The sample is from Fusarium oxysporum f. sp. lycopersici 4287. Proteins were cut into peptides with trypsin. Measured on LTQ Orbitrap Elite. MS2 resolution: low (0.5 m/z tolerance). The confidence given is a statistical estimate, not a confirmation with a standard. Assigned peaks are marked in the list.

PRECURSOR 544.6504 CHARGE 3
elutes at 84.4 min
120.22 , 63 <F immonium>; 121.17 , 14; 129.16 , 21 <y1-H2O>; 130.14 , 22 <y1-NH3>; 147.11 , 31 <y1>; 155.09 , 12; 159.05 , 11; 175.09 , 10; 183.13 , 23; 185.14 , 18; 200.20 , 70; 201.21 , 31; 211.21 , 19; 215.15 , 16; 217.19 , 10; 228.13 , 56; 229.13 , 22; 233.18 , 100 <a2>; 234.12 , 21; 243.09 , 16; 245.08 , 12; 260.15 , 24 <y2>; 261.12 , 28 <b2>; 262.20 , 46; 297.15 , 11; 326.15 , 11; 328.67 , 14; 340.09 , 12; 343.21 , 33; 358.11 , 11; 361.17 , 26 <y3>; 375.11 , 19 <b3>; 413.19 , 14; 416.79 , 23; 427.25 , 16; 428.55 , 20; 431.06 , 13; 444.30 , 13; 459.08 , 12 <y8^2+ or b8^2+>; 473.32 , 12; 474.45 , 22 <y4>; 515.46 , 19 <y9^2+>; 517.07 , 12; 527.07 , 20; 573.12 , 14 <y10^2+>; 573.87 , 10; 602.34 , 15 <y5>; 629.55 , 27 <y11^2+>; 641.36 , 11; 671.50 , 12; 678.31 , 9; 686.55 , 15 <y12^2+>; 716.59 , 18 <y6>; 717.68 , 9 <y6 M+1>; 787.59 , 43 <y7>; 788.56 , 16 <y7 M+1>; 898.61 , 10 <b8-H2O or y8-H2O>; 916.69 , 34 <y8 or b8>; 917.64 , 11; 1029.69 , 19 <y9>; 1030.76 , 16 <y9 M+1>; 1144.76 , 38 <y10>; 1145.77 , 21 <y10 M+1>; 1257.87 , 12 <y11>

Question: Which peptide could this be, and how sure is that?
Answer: LFNLDLEANKLTLK (prob. 0.99)

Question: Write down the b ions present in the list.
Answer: b2 and b3.